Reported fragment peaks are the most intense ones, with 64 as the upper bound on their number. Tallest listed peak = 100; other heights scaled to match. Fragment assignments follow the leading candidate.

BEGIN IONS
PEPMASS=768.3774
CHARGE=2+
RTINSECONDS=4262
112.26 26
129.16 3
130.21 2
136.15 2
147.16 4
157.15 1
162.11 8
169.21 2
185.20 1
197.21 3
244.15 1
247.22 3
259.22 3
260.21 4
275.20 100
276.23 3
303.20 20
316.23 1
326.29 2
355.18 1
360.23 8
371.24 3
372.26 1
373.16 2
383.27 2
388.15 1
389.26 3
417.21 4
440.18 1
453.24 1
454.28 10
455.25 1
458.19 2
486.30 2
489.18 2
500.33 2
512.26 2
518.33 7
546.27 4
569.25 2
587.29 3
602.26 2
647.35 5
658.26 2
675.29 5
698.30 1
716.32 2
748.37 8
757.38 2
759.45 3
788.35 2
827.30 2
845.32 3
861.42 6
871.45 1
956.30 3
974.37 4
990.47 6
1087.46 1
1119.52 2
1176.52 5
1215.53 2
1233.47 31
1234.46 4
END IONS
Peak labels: y1-H2O at 129.16; imm Y at 136.15; y1 at 147.16; a1 at 162.11; y2 at 260.21; a2 at 275.20; b2 at 303.20; b3 at 360.23; y3-H2O at 371.24; b4 at 417.21; y4 at 518.33; b5 at 546.27; y5 at 647.35; b6-NH3 at 658.26; b6 at 675.29; y6 at 748.37; precursor-H2O++ at 759.45; b7 at 788.35; b8-H2O at 871.45; y10 at 1176.52; y11-H2O at 1215.53; y11 at 1233.47; y11 M+1 at 1234.46
Match: [Delta:H(2)C(2)]-YLGGEELTEEEIK
Probability correct: 85%
Other candidates: none
Mods: an acetaldehyde adduct on the N-terminus | Monoisotopic mass: 1534.7403 Da | Bonds covered: 10 of 12 | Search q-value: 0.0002 | Observed mass: 1534.740 Da | Order not shown by the fragments: Y1-L2

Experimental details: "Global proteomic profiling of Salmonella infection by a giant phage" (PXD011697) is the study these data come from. Material from Salmonella phage SPN3US was analysed. Sample conditions: material: cells; medium: M9CA medium with glucose. Peptides were generated by digestion with trypsin. Acquisition instrument: Orbitrap Fusion Lumos. Fragment masses are of low resolution, good to about 0.5 m/z.